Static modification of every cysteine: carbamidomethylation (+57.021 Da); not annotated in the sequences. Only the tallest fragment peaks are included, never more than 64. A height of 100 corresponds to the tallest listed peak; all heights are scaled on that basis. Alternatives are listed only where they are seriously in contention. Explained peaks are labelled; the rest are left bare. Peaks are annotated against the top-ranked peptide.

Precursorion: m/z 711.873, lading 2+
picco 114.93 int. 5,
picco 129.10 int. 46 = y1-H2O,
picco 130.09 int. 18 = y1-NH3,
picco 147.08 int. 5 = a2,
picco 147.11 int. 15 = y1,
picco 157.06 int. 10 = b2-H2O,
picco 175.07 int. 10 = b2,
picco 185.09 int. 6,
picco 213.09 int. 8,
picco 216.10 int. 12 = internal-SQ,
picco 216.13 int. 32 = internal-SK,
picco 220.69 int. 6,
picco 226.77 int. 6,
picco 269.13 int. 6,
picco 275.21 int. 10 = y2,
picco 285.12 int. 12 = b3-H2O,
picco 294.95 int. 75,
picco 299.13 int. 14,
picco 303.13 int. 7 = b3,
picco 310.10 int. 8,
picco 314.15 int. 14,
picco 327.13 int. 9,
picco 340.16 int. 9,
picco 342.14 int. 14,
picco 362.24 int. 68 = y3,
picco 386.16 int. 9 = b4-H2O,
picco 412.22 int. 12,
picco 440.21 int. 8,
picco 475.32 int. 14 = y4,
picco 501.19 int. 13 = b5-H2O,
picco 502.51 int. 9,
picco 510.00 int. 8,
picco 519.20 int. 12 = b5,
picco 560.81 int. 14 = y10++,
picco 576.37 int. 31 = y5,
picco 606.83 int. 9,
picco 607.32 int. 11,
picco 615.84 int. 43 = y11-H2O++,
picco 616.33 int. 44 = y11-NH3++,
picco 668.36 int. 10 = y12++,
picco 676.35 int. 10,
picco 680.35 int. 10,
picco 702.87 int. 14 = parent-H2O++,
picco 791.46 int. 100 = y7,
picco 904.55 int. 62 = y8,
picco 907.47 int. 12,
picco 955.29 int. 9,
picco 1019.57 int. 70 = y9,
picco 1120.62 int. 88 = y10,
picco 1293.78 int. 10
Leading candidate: SSQTDLSQTISKK
Estimated confidence: 99%
Alternatives: n/a
PTMs: none | Formula: C58H103N17O24 | Intensity explained: 73% | Cleavages seen: 11 of 12 | Measured neutral mass: 1421.731 Da | Order not shown by the fragments: S7-Q8

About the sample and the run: Sample origin: Homo sapiens. Precursors were fragmented using HCD.